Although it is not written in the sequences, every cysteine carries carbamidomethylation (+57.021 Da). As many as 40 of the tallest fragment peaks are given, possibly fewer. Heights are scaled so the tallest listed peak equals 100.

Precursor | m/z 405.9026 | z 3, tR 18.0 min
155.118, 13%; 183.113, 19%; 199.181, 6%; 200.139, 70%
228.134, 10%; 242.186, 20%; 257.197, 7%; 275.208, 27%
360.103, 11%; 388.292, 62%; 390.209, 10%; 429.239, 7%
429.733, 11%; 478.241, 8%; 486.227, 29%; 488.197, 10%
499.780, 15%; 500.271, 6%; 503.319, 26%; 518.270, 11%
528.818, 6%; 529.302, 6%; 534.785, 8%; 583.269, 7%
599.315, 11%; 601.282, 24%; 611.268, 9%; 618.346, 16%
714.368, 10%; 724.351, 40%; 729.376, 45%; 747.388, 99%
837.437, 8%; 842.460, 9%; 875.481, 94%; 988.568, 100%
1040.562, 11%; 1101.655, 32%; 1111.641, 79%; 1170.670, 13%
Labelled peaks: 275.208: y2 +KK; 388.292: y3 +I; 503.319: y4 +D; 618.346: y5 +D; 747.388: y6 +E; 875.481: y7 +K; 988.568: y8 +L; 1101.655: y9 +L; 228.134: b2 +NL; 257.197: y2-H2O; 729.376: y6-H2O; 429.239: y7-H2O++; 429.733: y7-NH3++; 200.139: a2; 242.186: internal LK; 360.103: internal EDD; 488.197: internal KEDD
Top hit: NLLKEDDIKK (99%)
PTMs: none
Elemental formula: C53H94N14O18
Error: -0.9 ppm
Cleavages seen: 8 of 9
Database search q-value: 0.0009
Observed mass: 1214.686 Da
Order taken from the database: none

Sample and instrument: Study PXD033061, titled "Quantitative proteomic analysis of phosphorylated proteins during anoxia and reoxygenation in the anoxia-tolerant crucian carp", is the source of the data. This sample is of Carassius carassius origin. Sample conditions: material: brain; extract: phosphopeptides (TiO2 enrichment). The digest was prepared with trypsin. The spectra were recorded on Q Exactive.